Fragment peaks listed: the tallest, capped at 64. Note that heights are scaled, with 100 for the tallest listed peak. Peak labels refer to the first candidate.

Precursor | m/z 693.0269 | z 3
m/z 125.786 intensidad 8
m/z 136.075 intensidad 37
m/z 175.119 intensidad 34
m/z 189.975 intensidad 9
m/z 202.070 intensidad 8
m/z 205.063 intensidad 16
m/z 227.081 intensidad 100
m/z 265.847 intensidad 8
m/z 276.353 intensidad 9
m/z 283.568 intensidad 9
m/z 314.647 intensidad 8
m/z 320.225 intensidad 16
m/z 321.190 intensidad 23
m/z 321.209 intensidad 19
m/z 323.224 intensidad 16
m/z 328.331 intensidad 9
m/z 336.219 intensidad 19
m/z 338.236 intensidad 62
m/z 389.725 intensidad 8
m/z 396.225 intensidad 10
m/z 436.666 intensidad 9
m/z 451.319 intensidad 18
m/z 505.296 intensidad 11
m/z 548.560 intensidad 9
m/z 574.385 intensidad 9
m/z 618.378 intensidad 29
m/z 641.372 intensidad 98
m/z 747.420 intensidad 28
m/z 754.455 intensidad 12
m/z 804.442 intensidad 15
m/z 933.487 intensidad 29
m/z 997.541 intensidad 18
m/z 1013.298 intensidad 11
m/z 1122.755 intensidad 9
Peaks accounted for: 175.119 (y(1)); 205.063 (int. M[Oxidation]G); 321.190 (y(6)^2); 396.225 (int. PGLQ); 505.296 (b(2)); 618.378 (b(3)); 641.372 (y(6)); 747.420 (b(4)); 754.455 (y(7)); 804.442 (b(5)); 933.487 (b(6)); 997.541 (y(10))
Best hit: [TMTpro]-AEIEGEM[Oxidation]GDALPGLQAR, probability 0.90
Mods: a TMTpro tag on the N-terminus and oxidation on M7
Molecular formula: C81[13C]7H146N22[15N]2O31S
Monoisotopic mass: 2076.0482 Da
Error: +5.1 ppm
Matched intensity: 44%
Observed mass: 2076.059 Da
Order not fixed by the main ion series: A1-E2, G8-A10, P12-A16

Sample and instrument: The proteins were cleaved with trypsin. Source instrument: Orbitrap Exploris 480. Processing: isotope clusters collapsed and converted to charge 1; other peaks left as measured.